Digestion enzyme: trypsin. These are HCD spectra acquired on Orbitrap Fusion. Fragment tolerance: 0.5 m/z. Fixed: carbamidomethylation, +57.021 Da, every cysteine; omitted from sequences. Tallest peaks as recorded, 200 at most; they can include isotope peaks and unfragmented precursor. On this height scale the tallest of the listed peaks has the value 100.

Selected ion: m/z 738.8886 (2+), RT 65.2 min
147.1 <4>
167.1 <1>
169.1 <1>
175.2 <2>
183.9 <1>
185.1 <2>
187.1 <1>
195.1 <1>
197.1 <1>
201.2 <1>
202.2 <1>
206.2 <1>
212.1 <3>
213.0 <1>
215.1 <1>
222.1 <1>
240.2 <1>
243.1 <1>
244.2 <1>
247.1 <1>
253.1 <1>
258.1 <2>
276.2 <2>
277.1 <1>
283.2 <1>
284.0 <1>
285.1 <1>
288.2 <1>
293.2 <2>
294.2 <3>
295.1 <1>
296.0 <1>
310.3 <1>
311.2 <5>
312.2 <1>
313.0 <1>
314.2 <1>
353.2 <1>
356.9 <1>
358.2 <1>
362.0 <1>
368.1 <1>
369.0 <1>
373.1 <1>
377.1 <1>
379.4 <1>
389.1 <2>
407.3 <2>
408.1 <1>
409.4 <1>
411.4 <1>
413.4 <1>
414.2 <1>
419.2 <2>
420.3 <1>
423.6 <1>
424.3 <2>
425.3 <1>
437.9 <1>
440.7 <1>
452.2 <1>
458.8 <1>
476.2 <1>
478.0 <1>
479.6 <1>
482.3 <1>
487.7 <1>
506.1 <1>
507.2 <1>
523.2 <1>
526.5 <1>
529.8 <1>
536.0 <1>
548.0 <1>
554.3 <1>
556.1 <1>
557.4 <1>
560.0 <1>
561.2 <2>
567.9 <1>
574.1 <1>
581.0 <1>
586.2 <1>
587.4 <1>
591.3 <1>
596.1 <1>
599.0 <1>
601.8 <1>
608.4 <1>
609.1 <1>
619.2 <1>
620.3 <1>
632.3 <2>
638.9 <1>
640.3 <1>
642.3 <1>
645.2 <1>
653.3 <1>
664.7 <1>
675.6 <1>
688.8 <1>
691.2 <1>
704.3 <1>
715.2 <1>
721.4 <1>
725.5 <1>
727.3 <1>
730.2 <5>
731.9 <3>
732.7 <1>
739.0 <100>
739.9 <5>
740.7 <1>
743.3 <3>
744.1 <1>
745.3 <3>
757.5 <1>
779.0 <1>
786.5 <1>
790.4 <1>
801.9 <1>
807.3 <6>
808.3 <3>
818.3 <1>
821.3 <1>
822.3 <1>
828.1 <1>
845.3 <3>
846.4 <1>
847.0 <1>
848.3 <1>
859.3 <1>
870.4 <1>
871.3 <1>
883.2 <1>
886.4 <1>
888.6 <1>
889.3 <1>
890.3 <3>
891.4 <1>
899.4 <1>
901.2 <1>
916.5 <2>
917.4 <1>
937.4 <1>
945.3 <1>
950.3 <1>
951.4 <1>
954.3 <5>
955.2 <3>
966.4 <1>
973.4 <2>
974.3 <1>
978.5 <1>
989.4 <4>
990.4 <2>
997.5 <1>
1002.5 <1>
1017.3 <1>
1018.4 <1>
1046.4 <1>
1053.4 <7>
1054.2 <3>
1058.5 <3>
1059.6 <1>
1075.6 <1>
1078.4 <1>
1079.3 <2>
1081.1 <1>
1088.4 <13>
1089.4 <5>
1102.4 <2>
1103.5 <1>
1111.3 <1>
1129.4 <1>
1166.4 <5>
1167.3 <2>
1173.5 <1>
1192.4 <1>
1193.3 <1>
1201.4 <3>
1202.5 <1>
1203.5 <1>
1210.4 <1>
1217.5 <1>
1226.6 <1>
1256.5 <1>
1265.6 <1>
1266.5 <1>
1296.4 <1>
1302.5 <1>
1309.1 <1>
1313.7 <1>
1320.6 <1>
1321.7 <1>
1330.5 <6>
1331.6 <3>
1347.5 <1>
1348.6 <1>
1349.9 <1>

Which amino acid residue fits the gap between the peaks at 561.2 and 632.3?
Taking the difference yields 71.1, in agreement with alanine (A), residue mass 71.0.

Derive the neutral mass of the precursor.
Take the m/z, subtract 1.00728, multiply what remains by 2, and you get 1475.763 Da.

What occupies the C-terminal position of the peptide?
Residue: lysine (K).

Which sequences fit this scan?
RFDEAILAGDLEK (prob. 0.99)

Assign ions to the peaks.
y1 at 147.1 | y3 at 389.1 | b3 at 419.2 | b3 iso1 at 420.3 | b4 at 548.0 | y5 at 561.2 | b5 at 619.2 | y6 at 632.3 | b6-NH3 at 715.2 | parent-H2O^2 at 730.2 | y7 at 745.3 | b7 at 845.3 | b7 iso1 at 846.4 | b8-NH3 at 899.4 | b8 at 916.5 | b8 iso1 at 917.4 | b9 at 973.4 | b9 iso1 at 974.3 | y10 at 1058.5 | y10 iso1 at 1059.6 | b10 at 1088.4 | b10 iso1 at 1089.4 | b11 at 1201.4 | b11 iso1 at 1202.5 | y12 at 1320.6 | y12 iso1 at 1321.7 | b12 at 1330.5 | b12 iso1 at 1331.6